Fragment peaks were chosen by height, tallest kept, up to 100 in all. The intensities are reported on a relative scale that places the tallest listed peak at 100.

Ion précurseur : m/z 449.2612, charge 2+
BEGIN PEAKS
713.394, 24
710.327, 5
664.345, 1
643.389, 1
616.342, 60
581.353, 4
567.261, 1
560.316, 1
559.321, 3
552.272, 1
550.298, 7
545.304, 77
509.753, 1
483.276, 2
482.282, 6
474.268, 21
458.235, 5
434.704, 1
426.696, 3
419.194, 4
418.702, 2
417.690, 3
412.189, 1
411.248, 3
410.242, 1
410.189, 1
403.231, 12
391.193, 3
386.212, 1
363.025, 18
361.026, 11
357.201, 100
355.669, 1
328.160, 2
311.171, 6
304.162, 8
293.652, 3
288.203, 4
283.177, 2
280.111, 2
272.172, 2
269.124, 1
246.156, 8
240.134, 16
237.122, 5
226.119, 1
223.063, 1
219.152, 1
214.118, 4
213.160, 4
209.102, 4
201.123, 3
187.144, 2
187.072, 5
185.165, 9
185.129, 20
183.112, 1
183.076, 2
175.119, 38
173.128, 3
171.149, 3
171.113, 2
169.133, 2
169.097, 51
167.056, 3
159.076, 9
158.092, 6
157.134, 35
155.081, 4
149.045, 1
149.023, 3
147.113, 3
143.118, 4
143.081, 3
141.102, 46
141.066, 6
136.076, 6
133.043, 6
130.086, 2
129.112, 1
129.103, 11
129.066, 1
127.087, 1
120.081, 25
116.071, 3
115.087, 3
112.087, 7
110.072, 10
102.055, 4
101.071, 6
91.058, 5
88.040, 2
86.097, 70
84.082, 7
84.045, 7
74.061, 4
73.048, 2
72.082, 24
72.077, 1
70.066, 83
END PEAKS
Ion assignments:
357.201: y7 2+
70.066: imm(P)
545.304: y5
86.097: imm(L/I)
616.342: y6
169.097: internal-AP
141.102: internal-AP-CO
175.119: y1
157.134: a2
72.082: imm(V)
713.394: y7
474.268: y4
185.129: b2
240.134: internal-APA
403.231: y3
304.162: y2
112.087: imm(R-NH3)
84.045: imm(E-H2O)
158.092: y1-NH3
311.171: internal-APAA
214.118: internal-AAA
102.055: imm(E)
143.118: internal-AV-CO
115.087: internal-AA-CO
143.081: internal-AA
171.113: internal-AV
129.112: imm(R)
410.242: internal-PAAAV
Call: LAPAAAVER
Probability: 0.99
Theoretical neutral mass: 896.5080 Da; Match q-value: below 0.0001; From protein: Halogenase (FRAAL0926, Q0RS73); Organism: Frankia alni; Neutral mass: 896.508 Da

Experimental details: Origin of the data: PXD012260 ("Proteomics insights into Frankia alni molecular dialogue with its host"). Sample species: Frankia alni ACN14a. Sample conditions: strain: ACN14a. Digestion enzyme: trypsin. Instrument of acquisition: Q Exactive.